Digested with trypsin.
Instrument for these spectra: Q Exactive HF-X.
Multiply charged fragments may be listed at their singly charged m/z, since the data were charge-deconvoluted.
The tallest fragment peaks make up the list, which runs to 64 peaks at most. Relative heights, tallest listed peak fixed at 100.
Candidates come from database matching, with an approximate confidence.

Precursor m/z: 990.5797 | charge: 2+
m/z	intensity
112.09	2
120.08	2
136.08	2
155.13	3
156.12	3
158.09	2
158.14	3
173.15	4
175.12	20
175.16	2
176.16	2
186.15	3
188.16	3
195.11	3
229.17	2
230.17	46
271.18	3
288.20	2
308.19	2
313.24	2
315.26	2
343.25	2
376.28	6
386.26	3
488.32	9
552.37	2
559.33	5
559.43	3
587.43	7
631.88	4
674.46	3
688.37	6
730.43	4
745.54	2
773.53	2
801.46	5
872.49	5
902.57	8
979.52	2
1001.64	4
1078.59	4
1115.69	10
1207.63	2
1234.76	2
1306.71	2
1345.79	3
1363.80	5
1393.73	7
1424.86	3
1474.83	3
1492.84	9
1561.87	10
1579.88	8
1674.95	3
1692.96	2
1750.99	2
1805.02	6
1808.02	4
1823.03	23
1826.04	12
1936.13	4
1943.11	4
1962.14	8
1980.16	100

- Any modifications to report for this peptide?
  Yes, this peptide carries a TMT 6/10/11-plex tag on the N-terminus and a TMT 6/10/11-plex tag on K1.

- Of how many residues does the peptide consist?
  13 residues long.

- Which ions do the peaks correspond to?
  [(175.12, "y1 +R"), (288.20, "y2 +L"), (488.32, "y4 +SL"), (979.52, "y8"), (1078.59, "y9 +V"), (1207.63, "y10 +E"), (1306.71, "y11 +V"), (1393.73, "y12 +S"), (587.43, "b1 +(+229.16)-K(+229.16)"), (674.46, "b2 +S"), (773.53, "b3 +V"), (902.57, "b4 +E"), (1001.64, "b5 +V"), (1115.69, "b6 +N"), (631.88, "b7²⁺ +F"), (1363.80, "b8 +T"), (1492.84, "b9 +E"), (1579.88, "b10 +S"), (1692.96, "b11 +L"), (158.09, "y1-NH3"), (271.18, "y2-NH3"), (1345.79, "b8-H2O"), (1474.83, "b9-H2O"), (1561.87, "b10-H2O"), (1674.95, "b11-H2O"), (559.43, "a1"), (745.54, "a3"), (1980.16, "p"), (112.09, "imm. R-NH3"), (120.08, "imm. F"), (230.17, "tag ion")]

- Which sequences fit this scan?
  1. (+229.16)-K(+229.16)SVEVNFTESLLR	firm